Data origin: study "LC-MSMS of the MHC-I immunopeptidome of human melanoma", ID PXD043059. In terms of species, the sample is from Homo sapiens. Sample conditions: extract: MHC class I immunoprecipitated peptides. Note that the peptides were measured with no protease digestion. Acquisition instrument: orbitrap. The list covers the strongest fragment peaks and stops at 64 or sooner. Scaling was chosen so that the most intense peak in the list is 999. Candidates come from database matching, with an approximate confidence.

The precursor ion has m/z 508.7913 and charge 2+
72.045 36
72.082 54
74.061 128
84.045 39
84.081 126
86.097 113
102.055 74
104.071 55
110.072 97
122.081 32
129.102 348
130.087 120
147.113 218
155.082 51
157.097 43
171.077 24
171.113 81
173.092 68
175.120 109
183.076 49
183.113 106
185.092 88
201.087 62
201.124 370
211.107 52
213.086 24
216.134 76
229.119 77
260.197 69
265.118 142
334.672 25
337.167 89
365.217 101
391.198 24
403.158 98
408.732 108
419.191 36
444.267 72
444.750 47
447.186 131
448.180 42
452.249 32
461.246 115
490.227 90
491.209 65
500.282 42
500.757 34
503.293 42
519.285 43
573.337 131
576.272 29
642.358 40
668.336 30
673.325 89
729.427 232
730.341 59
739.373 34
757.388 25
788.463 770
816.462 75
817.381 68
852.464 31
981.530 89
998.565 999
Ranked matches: {"EVSKNQALK": "firm"}
Modified residues: none | Molecular formula: C43H77N13O15 | Calculated monoisotopic mass: 1015.5662 Da | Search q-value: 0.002 | Protein: Protein CDV3 homolog (CDV3, Q9UKY7) | Location: 229-237 | Species: Homo sapiens
Peak annotations:
147.113,y1
260.197,y2
573.337,y5
788.463,y7
444.267,y8++
229.119,b2
757.388,b7
129.102,y1-H2O
130.087,y1-NH3
211.107,b2-H2O
668.336,b6-H2O
334.672,b6-H2O++
739.373,b7-H2O
852.464,b8-H2O
102.055,a1
201.124,a2
500.282,p-NH3++
72.082,immonium V
84.045,immonium E-H2O
84.081,immonium K-NH3
86.097,immonium L/I